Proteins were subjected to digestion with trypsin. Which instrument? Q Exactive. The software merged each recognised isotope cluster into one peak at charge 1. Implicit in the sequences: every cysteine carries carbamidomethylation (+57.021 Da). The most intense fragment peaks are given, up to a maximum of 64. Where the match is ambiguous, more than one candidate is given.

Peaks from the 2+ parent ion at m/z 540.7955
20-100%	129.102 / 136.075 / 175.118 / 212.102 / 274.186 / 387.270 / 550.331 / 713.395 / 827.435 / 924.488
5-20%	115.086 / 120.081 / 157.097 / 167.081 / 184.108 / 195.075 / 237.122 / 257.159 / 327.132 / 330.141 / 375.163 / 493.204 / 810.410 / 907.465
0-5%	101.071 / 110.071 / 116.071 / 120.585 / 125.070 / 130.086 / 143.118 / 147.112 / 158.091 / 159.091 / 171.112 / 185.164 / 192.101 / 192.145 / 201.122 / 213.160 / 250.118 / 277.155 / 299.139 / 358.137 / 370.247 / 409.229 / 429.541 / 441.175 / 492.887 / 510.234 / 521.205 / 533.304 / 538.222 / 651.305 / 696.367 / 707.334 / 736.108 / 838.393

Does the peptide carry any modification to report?
Negative.

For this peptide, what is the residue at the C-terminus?
Arginine, R.

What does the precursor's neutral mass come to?
1079.576 Da, calculated as (m/z − 1.00728) × 2.

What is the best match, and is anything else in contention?
#1 GVPNYYIVR	near certain

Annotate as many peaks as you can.
m/z 129.102: a2
m/z 136.075: Y immonium
m/z 157.097: b2
m/z 158.091: y1-NH3
m/z 175.118: y1
m/z 184.108: PN-CO internal
m/z 185.164: IV-CO internal
m/z 212.102: PN internal
m/z 213.160: IV internal
m/z 257.159: y2-NH3
m/z 274.186: y2
m/z 277.155: YI internal
m/z 299.139: YY-CO internal
m/z 327.132: YY internal
m/z 370.247: y3-NH3
m/z 375.163: PNY internal
m/z 387.270: y3
m/z 441.175: NYY internal
m/z 533.304: y4-NH3
m/z 550.331: y4
m/z 696.367: y5-NH3
m/z 713.395: y5
m/z 810.410: y6-NH3
m/z 827.435: y6
m/z 907.465: y7-NH3
m/z 924.488: y7